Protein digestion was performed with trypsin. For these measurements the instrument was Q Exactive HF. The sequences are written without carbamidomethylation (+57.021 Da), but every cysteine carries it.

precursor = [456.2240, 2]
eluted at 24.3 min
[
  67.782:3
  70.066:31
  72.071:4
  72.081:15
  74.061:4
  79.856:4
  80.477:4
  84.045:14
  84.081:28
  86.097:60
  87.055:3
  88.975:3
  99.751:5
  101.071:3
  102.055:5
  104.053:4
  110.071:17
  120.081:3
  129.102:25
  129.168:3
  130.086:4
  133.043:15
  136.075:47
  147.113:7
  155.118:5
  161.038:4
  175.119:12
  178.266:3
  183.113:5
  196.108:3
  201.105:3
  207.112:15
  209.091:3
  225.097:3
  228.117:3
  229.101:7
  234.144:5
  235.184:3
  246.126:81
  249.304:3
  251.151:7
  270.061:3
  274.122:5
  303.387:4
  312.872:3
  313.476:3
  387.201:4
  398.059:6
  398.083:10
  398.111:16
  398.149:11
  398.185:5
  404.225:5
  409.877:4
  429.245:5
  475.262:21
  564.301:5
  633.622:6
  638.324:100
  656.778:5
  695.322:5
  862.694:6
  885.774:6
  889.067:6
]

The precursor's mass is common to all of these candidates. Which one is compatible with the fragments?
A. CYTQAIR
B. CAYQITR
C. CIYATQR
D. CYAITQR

C fits best. Matches (b and y ions) = 1 for A, 1 for B, 5 for C and 2 for D.

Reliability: fairly high, 90%
What each peak is:
ion	m/z
imm T	74.061
imm Q-NH3	84.045
imm L/I	86.097
imm Q	101.071
a1	133.043
imm Y	136.075
y1	175.119
a2	246.126
b2	274.122
y3-NH3	387.201
y3	404.225
y4	475.262
y5	638.324